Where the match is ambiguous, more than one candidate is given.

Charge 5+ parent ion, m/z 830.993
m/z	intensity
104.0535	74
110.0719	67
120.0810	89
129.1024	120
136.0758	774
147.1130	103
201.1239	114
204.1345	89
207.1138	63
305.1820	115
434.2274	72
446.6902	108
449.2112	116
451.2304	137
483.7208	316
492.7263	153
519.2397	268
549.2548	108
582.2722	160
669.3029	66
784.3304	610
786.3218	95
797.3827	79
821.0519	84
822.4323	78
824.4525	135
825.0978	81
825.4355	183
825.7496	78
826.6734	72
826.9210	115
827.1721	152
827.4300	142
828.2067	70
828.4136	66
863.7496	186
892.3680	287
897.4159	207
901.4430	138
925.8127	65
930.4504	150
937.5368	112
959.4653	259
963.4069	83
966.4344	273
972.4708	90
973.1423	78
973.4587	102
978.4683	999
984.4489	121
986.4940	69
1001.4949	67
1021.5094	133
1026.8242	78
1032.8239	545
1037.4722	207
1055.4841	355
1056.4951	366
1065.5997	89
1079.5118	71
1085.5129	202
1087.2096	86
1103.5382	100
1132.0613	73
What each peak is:
ion	m/z
y1 +K	147.1130
y2 +G	204.1345
y3 +T	305.1820
y4 +E	434.2274
y5 +D	549.2548
y8 +PMD	892.3680
y8²⁺	446.6902
y9 +A	963.4069
y21³⁺	797.3827
y22³⁺ +A	821.0519
y23³⁺ +Q	863.7496
y24³⁺ +I	901.4430
y25³⁺ +S	930.4504
y26³⁺ +S	959.4653
y27³⁺ +G	978.4683
y28³⁺ +Y	1032.8239
y29³⁺ +A	1056.4951
y30³⁺ +S	1085.5129
b4	451.2304
b5 +M	582.2722
b6 +S	669.3029
b7 +D	784.3304
b8 +L	897.4159
b8²⁺	449.2112
b9 +S	984.4489
b9²⁺	492.7263
b10 +A	1055.4841
y1-H2O	129.1024
b9-H2O	966.4344
b9-H2O²⁺	483.7208
b10-H2O	1037.4722
b10-H2O²⁺	519.2397
internal-LS	201.1239
M immonium	104.0535
H immonium	110.0719
Y immonium	136.0758
Assignment: HEALMSDLSAYGSSIQALREQAQSCRQQVAPMDDETGK
ID confidence: 0.99
PTMs: none
Chemical formula: C170H276N52O63S3
Matched intensity: 75%
Protein's organism: Mus musculus
Neutral mass: 4149.929 Da
Stretches of unproven order: H1-L4, L18-V29, P31-D33

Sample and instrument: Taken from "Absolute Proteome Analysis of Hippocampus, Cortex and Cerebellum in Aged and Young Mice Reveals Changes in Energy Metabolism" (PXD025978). Source species: Mus musculus. The protease used was trypsin. Recorded with HCD fragmentation (instrument: Q Exactive HF).